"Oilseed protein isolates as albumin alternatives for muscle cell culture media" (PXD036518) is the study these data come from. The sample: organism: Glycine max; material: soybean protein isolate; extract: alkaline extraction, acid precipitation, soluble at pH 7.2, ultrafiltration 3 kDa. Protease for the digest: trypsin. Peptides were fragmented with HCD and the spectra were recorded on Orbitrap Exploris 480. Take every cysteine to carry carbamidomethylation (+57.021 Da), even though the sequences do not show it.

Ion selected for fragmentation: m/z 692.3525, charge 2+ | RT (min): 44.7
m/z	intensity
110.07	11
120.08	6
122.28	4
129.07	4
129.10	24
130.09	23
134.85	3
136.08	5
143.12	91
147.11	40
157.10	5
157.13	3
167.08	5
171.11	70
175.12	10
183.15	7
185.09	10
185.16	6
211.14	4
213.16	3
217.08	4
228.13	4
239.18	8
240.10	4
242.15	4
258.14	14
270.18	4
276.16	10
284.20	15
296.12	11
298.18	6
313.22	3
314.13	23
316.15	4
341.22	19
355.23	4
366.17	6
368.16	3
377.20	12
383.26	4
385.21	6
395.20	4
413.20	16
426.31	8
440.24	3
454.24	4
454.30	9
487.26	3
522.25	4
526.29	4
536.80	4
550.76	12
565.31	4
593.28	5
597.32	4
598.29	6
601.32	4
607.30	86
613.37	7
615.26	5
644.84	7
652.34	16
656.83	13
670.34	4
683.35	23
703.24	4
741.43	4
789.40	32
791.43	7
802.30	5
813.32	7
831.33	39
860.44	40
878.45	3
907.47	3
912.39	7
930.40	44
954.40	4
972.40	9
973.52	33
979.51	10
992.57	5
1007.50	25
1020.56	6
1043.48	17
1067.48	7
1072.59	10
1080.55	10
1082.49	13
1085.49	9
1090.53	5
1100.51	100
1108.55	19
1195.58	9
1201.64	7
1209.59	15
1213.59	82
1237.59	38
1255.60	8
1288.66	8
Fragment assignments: y10 = 1100.51 | a2 = 143.12 | y11++ = 607.30 | y11 = 1213.59 | b2 = 171.11 | y8 = 930.40 | y1 = 147.11 | y7 = 831.33 | b12 = 1237.59 | b10 = 1007.50 | y1-H2O = 129.10 | y1-NH3 = 130.09 | prec-H2O++ = 683.35 | b4 = 341.22 | b11 = 1108.55 | y9 = 1043.48 | a12 = 1209.59 | b3 = 284.20 | y2-H2O = 258.14 | y12++ = 656.83 | y10-H2O = 1082.49 | y3 = 377.20 | y10++ = 550.76 | a10 = 979.51 | a11 = 1080.55 | y2 = 276.16 | y11-H2O = 1195.58 | b5 = 454.30 | a5 = 426.31 | y8-H2O = 912.39 | b8 = 791.43 | y7-H2O = 813.32 | y11-H2O++ = 598.29 | internal-VL-CO = 185.16 | b11-H2O = 1090.53 | y5 = 593.28 | internal-VLG = 270.18 | y9++ = 522.25 | internal-SE = 217.08 | internal-VLGL = 383.26 | internal-VL = 213.16 | a4 = 313.22 | b9 = 878.45
Best match: AVLGLVSESETEK plus a sodium ion in place of a proton (+21.982 Da), site not determined - 90%
Precursor neutral mass: 1382.690 Da